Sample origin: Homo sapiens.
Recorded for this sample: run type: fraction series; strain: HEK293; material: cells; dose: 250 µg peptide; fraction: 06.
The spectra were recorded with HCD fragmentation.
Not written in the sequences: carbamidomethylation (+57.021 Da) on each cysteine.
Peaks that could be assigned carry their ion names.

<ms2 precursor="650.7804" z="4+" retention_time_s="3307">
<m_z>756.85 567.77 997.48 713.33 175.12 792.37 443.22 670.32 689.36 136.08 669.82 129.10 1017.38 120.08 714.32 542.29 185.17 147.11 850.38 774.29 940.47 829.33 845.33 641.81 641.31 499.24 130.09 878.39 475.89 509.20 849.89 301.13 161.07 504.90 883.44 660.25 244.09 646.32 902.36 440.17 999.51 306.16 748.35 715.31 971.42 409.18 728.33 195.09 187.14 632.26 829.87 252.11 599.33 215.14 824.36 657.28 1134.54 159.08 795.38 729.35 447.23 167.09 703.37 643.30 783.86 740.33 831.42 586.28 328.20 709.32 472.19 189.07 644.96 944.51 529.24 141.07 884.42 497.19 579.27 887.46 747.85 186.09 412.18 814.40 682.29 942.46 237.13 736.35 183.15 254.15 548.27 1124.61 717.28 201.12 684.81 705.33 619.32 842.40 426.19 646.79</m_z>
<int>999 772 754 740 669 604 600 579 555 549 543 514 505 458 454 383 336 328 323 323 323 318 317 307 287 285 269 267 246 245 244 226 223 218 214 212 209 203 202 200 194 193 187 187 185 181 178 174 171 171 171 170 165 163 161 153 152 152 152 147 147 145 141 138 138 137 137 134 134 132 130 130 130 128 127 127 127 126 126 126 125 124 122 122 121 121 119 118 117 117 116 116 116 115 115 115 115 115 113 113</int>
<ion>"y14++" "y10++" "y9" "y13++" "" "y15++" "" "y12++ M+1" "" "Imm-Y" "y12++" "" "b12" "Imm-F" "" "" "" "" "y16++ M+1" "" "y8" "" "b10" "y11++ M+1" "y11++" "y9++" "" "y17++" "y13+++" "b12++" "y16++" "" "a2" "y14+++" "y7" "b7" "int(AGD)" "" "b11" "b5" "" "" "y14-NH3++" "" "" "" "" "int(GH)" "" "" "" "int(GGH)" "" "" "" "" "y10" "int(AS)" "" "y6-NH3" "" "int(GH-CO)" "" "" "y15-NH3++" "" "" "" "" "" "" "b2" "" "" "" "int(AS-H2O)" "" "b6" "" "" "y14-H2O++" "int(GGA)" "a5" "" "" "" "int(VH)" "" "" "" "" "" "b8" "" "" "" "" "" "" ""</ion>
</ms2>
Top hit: GMGGHGYGGAGDASSGFHGGHFVHMRG (99%)
Mass error: -2.2 ppm
Species: Homo sapiens
Order not shown by the fragments: G1-M2, G3-H5, G9-A10, H21-G27